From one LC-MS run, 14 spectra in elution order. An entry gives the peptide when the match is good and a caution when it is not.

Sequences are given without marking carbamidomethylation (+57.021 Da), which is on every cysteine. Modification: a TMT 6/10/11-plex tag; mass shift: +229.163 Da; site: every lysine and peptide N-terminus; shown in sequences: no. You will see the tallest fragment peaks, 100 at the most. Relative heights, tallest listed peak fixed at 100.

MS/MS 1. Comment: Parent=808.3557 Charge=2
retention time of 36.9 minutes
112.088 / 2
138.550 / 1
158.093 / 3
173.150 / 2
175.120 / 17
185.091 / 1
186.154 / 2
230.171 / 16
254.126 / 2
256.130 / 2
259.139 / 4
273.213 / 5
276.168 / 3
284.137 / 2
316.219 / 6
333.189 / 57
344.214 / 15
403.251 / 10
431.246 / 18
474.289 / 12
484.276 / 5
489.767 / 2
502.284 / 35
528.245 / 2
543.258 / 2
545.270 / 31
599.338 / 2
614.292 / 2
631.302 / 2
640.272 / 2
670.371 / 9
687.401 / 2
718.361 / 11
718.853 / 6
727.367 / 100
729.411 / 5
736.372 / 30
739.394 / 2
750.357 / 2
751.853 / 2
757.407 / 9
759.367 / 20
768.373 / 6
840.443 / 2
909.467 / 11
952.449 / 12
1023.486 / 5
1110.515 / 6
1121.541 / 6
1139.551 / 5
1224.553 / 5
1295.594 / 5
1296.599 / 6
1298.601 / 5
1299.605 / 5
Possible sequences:
* NSAPASM[Oxidation]S[Phospho]PDGTR (prob. 99%)
Modifications: oxidation on M7 and phosphorylation on S8
Molecular formula: C58[13C]4H104N18[15N]O27PS
Theoretical neutral mass: 1614.6912 Da
Explained intensity: 53%
Protein's organism: Mus musculus
Fragment ions: 112.088 immonium R-NH3, 158.093 y1-NH3, 175.120 y1, 230.171 tag ion, 256.130 internal SAP, 259.139 y2-NH3, 276.168 y2, 316.219 a1, 333.189 y3, 344.214 b1, 403.251 a2, 431.246 b2, 474.289 a3, 484.276 b3-H2O, 502.284 b3, 528.245 y5-NH3, 545.270 y5, 599.338 b4, 614.292 y6-H3PO4, 670.371 b5, 729.411 a6, 739.394 b6-H2O, 757.407 b6, 759.367 precursor-H3PO4^2, 840.443 b7-CH4SO

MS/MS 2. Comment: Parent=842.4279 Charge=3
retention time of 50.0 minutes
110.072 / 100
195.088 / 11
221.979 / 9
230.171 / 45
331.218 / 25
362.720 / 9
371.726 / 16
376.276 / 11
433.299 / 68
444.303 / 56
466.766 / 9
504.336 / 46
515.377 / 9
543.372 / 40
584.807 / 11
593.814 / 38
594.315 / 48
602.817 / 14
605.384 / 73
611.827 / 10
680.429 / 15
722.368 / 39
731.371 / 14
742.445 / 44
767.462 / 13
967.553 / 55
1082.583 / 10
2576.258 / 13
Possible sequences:
* TLVHSSS[Phospho]DGHIDPQHTAGK (prob. 50%)
* TLVHSS[Phospho]SDGHIDPQHTAGK (prob. 45%)
These differ only in where the modification sits.
Protein's organism: Mus musculus
Fragment ions (top candidate): 110.072 immonium H, 195.088 internal GH, 230.171 tag ion, 331.218 b1, 362.720 y5-H2O^2, 371.726 y5^2, 376.276 y1, 433.299 y2, 444.303 b2, 504.336 y3, 515.377 a3, 543.372 b3, 605.384 y4, 680.429 b4, 742.445 y5, 767.462 b5, 967.553 y7, 1082.583 y8

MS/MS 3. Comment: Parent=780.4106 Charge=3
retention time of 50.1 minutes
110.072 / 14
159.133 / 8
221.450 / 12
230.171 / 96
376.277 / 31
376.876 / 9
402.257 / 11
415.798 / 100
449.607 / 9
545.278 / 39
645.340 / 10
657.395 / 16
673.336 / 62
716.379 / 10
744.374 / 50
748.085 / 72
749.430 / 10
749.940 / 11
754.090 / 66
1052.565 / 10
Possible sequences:
* AEDGAAPSPSSET[Phospho]PKK (prob. 45%)
* AEDGAAPSPS[Phospho]SETPKK (prob. 20%)
* AEDGAAPSPSS[Phospho]ETPKK (prob. 20%)
* something unlisted (prob. 15%)
These differ only in where the modification sits.
Protein's organism: Mus musculus
Fragment ions (top candidate): 230.171 tag ion, 376.277 y1, 402.257 a2, 415.798 y3^2, 545.278 b3, 645.340 a5, 657.395 y8-H3PO4^2, 673.336 b5, 716.379 a6, 744.374 b6

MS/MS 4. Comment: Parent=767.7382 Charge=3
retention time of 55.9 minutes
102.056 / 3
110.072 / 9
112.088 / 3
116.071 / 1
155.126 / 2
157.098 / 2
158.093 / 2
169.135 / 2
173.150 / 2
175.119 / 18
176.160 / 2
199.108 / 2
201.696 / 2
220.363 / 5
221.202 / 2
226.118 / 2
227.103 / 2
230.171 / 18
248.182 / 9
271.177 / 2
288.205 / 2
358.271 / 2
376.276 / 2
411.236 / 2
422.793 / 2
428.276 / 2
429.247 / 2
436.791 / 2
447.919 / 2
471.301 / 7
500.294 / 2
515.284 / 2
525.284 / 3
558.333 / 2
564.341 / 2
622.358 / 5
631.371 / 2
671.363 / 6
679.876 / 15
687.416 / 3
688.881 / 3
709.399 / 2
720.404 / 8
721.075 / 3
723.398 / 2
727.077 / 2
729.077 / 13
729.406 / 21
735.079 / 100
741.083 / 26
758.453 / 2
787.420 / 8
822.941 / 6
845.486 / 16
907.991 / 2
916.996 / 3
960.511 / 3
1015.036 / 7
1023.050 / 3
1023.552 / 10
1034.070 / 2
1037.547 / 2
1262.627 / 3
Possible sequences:
* RKES[Phospho]SNTDSAGALGTLR (prob. 95%)
Modifications: phosphorylation on S4
Molecular formula: C86[13C]8H164N27[15N]2O35P
Theoretical neutral mass: 2300.1891 Da
Explained intensity: 56%
Protein's organism: Mus musculus
Fragment ions: 102.056 immonium E, 112.088 immonium R-NH3, 158.093 y1-NH3, 175.119 y1, 230.171 tag ion, 271.177 y2-NH3, 288.205 y2, 428.276 b3-NH3^2, 429.247 y4-NH3, 436.791 b3^2, 471.301 b4-H3PO4^2, 622.358 b7-H3PO4^2, 679.876 b8-H3PO4^2, 687.416 y7, 723.398 b9-H3PO4^2, 735.079 precursor-H3PO4^3, 758.453 y8, 787.420 b11-H3PO4^2, 822.941 b12-H3PO4^2, 845.486 y9, 907.991 b14-H3PO4^2, 960.511 y10, 1262.627 y13

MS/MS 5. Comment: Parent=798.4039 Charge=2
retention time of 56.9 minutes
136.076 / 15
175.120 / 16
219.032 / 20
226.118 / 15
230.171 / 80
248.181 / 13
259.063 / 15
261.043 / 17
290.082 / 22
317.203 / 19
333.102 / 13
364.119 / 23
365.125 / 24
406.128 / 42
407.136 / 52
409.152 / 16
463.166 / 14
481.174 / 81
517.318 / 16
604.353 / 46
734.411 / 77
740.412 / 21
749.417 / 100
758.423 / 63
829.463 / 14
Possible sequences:
* STVSPGAPQLSS[Phospho]R (prob. 55%)
* STVSPGAPQLS[Phospho]SR (prob. 45%)
These differ only in where the modification sits.
Protein's organism: Mus musculus
Fragment ions (top candidate): 175.120 y1, 226.118 internal PGA, 230.171 tag ion, 317.203 b1, 517.318 b3, 604.353 b4, 740.412 b6-H2O, 749.417 precursor-H3PO4^2, 758.423 b6, 829.463 b7

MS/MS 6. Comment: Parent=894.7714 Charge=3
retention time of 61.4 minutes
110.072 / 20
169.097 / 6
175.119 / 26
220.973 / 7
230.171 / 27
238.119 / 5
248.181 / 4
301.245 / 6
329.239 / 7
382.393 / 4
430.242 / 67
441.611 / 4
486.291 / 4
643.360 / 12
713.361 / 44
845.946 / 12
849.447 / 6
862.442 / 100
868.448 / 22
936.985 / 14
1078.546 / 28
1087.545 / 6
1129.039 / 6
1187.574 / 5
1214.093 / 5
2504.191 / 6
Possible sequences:
* VGGAEHS[Phospho]PASQPSLARDPADSPAR (prob. 90%)
Modifications: phosphorylation on S7
Molecular formula: C106[13C]4H178N34[15N]O41P
Theoretical neutral mass: 2681.2762 Da
Explained intensity: 54%
Protein's organism: Mus musculus
Fragment ions: 110.072 immonium H, 169.097 internal PA, 175.119 y1, 230.171 tag ion, 301.245 a1, 329.239 b1, 430.242 y4, 643.360 b5, 713.361 y7, 849.447 b7-H3PO4, 868.448 y17^2

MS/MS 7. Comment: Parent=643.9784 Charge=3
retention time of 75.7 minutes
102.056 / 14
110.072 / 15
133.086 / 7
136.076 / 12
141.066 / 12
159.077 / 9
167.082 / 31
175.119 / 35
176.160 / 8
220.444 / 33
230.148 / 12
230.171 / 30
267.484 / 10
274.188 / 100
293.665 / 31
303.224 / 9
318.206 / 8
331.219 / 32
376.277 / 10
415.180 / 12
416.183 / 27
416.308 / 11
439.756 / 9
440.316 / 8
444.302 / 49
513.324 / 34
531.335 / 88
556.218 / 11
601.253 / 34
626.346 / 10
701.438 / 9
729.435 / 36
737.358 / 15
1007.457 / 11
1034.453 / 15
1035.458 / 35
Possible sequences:
* TLSPTPS[Phospho]AEGYQDVR (prob. 90%)
Modifications: phosphorylation on S7
Molecular formula: C77[13C]4H130N20[15N]O31P
Theoretical neutral mass: 1928.9084 Da
Explained intensity: 61%
Protein's organism: Mus musculus
Fragment ions: 102.056 immonium E, 136.076 immonium Y, 175.119 y1, 230.171 tag ion, 274.188 y2, 303.224 a1, 331.219 b1, 416.308 a2, 444.302 b2, 513.324 b3-H2O, 531.335 b3, 601.253 y10^2, 701.438 a5, 729.435 b5, 737.358 y6

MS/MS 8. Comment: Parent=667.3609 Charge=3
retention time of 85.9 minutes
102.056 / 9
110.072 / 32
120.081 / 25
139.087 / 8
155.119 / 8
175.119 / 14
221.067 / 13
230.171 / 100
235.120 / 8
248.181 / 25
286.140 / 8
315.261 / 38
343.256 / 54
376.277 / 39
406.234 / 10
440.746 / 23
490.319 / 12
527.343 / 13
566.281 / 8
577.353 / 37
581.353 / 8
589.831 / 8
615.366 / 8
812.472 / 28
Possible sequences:
* LPSPTSPLS[Phospho]PHSNK (prob. 99%)
Modifications: phosphorylation on S9
Molecular formula: C80[13C]8H145N20[15N]2O28P
Theoretical neutral mass: 1999.0545 Da
Explained intensity: 75%
Protein's organism: Mus musculus
Fragment ions: 110.072 immonium H, 230.171 tag ion, 235.120 internal PH, 286.140 internal SPT, 315.261 a1, 343.256 b1, 376.277 y1, 406.234 y5^2, 440.746 y6-H3PO4^2, 490.319 y2, 527.343 b3, 577.353 y3, 812.472 b6

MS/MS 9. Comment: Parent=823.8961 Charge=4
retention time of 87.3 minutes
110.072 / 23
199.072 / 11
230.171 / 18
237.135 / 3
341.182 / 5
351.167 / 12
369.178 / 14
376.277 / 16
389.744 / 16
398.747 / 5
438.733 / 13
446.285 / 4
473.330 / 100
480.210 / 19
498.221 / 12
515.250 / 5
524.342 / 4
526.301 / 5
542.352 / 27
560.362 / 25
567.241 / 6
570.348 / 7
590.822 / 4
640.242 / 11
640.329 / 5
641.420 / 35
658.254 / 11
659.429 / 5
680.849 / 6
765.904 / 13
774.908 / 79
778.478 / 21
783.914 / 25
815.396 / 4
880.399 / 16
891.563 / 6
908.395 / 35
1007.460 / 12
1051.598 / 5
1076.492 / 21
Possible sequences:
* T[Phospho]SCCSEDLCNAAVPTAGIQGLM[Oxidation]RVK (prob. 40%)
* TS[Phospho]CCSEDLCNAAVPTAGIQGLM[Oxidation]RVK (prob. 20%)
* something unlisted (prob. 40%)
These differ only in where the modification sits.
Fragment ions (top candidate): 230.171 tag ion, 376.277 y1, 389.744 y4^2, 446.285 y5^2, 480.210 b2-H2O, 498.221 b2, 640.242 b3-H2O, 658.254 b3, 778.478 y4, 891.563 y5

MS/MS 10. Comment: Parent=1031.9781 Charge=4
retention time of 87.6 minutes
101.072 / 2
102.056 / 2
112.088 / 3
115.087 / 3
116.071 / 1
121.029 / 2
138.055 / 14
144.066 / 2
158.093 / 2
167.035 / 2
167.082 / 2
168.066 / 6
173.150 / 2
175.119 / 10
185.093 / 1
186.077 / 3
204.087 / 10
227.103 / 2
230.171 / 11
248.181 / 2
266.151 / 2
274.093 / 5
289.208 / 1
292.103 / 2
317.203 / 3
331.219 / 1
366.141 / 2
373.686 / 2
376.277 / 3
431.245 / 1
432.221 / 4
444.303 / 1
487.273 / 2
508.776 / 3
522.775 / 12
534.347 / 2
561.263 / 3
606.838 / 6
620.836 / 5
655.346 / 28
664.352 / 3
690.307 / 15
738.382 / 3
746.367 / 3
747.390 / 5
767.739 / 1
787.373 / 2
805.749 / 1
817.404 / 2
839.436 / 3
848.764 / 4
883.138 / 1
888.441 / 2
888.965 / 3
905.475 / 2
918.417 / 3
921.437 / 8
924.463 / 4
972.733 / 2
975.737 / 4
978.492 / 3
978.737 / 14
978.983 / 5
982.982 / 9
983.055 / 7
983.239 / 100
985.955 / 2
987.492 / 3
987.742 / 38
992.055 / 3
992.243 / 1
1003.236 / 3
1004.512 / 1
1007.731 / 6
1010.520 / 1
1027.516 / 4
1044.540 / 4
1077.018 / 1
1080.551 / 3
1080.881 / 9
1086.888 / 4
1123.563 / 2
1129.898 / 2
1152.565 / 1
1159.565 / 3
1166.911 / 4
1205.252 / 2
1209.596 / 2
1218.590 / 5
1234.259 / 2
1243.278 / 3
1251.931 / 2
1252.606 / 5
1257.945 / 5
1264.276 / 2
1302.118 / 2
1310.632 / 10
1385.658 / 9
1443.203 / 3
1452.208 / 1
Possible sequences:
* SGGGSGGGAARPVS[Phospho]PSPSVLS[Phospho]EGRNEPELQLDEEQER (prob. 75%)
* SGGGSGGGAARPVSPS[Phospho]PSVLS[Phospho]EGRNEPELQLDEEQER (prob. 10%)
* SGGGSGGGAARPVS[Phospho]PSPS[Phospho]VLSEGRNEPELQLDEEQER (prob. 5%)
* SGGGSGGGAARPVS[Phospho]PS[Phospho]PSVLSEGRNEPELQLDEEQER (prob. 5%)
These differ only in where the modification sits.
Protein's organism: Mus musculus
Fragment ions (top candidate): 101.072 immonium Q, 102.056 immonium E, 112.088 immonium R-NH3, 158.093 y1-NH3, 175.119 y1, 230.171 tag ion, 289.208 a1, 317.203 b1, 431.245 b3, 432.221 y3, 522.775 b11^2, 561.263 y4, 620.836 b13^2, 655.346 b14-H3PO4^2, 690.307 y5, 746.367 b8, 747.390 b16-H3PO4^2, 787.373 b16-H2O^2, 817.404 b9, 839.436 b18-H3PO4^2, 888.441 b10, 888.965 b19-H3PO4^2, 918.417 y7, 921.437 y15^2, 985.955 y16^2, 1027.516 b11-NH3, 1044.540 b11, 1077.018 y18-H3PO4^2, 1159.565 y9, 1218.590 y21-H3PO4^2, 1310.632 y23-H3PO4^2, 1385.658 y11

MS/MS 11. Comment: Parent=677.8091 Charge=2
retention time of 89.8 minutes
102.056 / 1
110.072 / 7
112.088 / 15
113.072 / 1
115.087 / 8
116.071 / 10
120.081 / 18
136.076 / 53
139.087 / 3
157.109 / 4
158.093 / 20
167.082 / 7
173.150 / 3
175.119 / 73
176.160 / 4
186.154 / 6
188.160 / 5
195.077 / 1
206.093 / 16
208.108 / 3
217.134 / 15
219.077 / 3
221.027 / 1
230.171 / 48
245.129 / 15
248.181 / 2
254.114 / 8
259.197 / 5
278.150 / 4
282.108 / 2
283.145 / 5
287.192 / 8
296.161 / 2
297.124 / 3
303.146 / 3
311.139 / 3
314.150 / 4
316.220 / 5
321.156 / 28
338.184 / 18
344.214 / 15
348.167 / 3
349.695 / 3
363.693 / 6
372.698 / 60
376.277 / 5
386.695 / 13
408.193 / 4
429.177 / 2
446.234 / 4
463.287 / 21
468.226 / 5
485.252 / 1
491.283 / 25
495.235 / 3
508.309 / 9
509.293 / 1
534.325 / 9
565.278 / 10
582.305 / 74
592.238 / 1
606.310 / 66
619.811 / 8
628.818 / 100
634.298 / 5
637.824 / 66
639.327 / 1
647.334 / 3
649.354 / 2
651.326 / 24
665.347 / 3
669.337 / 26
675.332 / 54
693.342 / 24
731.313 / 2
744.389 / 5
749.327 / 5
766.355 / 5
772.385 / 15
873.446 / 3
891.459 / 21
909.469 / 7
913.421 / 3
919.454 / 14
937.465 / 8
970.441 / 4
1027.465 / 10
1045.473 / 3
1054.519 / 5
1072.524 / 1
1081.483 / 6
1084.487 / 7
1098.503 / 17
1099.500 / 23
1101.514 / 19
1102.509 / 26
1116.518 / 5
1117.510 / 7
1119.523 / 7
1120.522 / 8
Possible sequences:
* GGFDS[Phospho]PFYR (prob. 99%)
Modifications: phosphorylation on S5
Molecular formula: C57[13C]4H85N13[15N]O19P
Theoretical neutral mass: 1353.5958 Da
Explained intensity: 58%
Protein's organism: Mus musculus
Fragment ions: 112.088 immonium R-NH3, 120.081 immonium F, 136.076 immonium Y, 157.109 y1-H2O, 158.093 y1-NH3, 175.119 y1, 217.134 internal PF-CO, 230.171 tag ion, 245.129 internal PF, 259.197 a1, 283.145 y4-NH3^2, 287.192 b1, 311.139 internal FY, 316.220 a2, 321.156 y2-NH3, 338.184 y2, 344.214 b2, 408.193 internal PFY, 463.287 a3, 468.226 y3-NH3, 485.252 y3, 491.283 b3, 565.278 y4-NH3, 582.305 y4, 606.310 b4, 628.818 precursor-H3PO4^2, 651.326 y5-H3PO4, 675.332 b5-H3PO4, 766.355 y6-H3PO4, 772.385 b6-H3PO4, 913.421 y7-H3PO4, 919.454 b7-H3PO4, 970.441 y8-H3PO4

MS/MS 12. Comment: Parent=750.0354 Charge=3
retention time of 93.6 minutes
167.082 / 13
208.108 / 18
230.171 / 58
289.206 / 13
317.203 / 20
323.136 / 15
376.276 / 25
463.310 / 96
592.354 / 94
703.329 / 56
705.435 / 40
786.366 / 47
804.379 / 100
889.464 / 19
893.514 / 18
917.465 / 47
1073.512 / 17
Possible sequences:
* SPCETISS[Phospho]PSSTLESK (prob. 75%)
* SPCETIS[Phospho]SPSSTLESK (prob. 10%)
* SPCETISSPS[Phospho]STLESK (prob. 10%)
These differ only in where the modification sits.
Protein's organism: Mus musculus
Fragment ions (top candidate): 230.171 tag ion, 289.206 a1, 317.203 b1, 376.276 y1, 463.310 y2, 592.354 y3, 703.329 b4, 705.435 y4, 786.366 b5-H2O, 804.379 b5, 889.464 a6, 893.514 y6, 917.465 b6, 1073.512 b8-H3PO4

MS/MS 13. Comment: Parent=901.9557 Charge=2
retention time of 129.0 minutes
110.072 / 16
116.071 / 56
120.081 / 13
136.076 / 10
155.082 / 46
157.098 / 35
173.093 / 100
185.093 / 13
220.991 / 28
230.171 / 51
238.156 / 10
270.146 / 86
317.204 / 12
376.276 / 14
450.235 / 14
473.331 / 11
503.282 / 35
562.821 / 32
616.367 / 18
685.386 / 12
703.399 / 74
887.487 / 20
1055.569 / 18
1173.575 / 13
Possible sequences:
* SWLSPSVS[Phospho]PPVSPGP (prob. 90%)
* SWLSPSVSPPVS[Phospho]PGP (prob. 5%)
These differ only in where the modification sits.
Modifications: phosphorylation on S8
Molecular formula: C77[13C]4H125N17[15N]O26P
Theoretical neutral mass: 1801.8855 Da
Explained intensity: 78%
Protein's organism: Mus musculus
Fragment ions (top candidate): 116.071 y1, 155.082 y2-H2O, 157.098 internal SP-CO, 173.093 y2, 185.093 internal SP, 230.171 tag ion, 270.146 y3, 317.204 b1, 503.282 b2, 616.367 b3, 685.386 b4-H2O, 703.399 b4, 887.487 b6, 1055.569 b8-H3PO4

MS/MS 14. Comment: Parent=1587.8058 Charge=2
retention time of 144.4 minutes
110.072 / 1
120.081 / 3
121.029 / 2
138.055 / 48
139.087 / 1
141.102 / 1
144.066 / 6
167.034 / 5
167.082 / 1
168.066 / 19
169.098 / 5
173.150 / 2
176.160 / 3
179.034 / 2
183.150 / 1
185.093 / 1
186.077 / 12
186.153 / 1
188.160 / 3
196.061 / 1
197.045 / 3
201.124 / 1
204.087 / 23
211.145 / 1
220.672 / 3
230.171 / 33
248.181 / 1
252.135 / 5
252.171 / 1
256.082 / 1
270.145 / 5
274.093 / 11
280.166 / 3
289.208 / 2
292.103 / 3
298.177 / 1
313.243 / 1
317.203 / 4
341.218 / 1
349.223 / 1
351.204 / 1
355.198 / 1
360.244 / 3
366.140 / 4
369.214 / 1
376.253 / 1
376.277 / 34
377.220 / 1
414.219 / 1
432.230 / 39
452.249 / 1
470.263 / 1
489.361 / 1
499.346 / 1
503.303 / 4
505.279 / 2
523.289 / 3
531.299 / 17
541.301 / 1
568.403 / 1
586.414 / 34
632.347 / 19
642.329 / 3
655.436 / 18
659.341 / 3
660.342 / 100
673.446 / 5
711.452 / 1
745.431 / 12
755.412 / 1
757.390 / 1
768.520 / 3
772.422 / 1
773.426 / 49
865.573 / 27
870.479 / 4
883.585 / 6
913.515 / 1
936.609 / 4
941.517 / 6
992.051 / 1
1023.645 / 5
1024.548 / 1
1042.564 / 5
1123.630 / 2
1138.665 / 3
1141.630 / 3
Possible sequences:
* SDVEIPATVTAFSFEDDSAPLS[Phospho]PLK (prob. 90%)
* SDVEIPATVTAFSFEDDS[Phospho]APLSPLK (prob. 5%)
These differ only in where the modification sits.
Modifications: phosphorylation on S22
Molecular formula: C134[13C]8H223N28[15N]2O49P
Theoretical neutral mass: 3173.5827 Da
Explained intensity: 70%
Protein's organism: Mus musculus
Fragment ions (top candidate): 120.081 immonium F, 141.102 internal PA-CO, 169.098 internal PA, 183.150 internal IP-CO, 201.124 internal TV, 211.145 internal IP, 230.171 tag ion, 252.135 internal PAT-H2O, 270.145 internal PAT, 289.208 a1, 317.203 b1, 369.214 internal PATV, 376.277 y1, 414.219 b2-H2O, 432.230 b2, 470.263 internal PATVT, 489.361 y2, 503.303 a3, 531.299 b3, 541.301 internal PATVTA, 568.403 y3-H2O, 586.414 y3, 632.347 a4, 642.329 b4-H2O, 655.436 y4-H3PO4, 660.342 b4, 745.431 a5, 755.412 b5-H2O, 768.520 y5-H3PO4, 773.426 b5, 865.573 y6-H3PO4, 870.479 b6, 913.515 a7, 936.609 y7-H3PO4, 941.517 b7, 1023.645 y8-H3PO4, 1024.548 b8-H2O, 1042.564 b8, 1123.630 b9-H2O, 1138.665 y9-H3PO4, 1141.630 b9

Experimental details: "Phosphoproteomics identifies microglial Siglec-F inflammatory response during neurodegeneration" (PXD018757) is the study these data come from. Sample organism: Mus musculus. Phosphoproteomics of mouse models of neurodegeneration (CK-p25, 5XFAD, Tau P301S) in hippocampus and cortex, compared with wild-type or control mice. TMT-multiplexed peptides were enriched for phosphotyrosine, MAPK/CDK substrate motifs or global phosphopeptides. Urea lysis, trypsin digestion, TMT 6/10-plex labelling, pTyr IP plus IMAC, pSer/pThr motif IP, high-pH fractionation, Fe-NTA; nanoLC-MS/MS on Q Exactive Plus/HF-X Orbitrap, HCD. Recorded for this sample: method: TMT labelled, phosphopeptide enrichment, LC-MS/MS. Proteins were digested with trypsin. Fragmentation: HCD.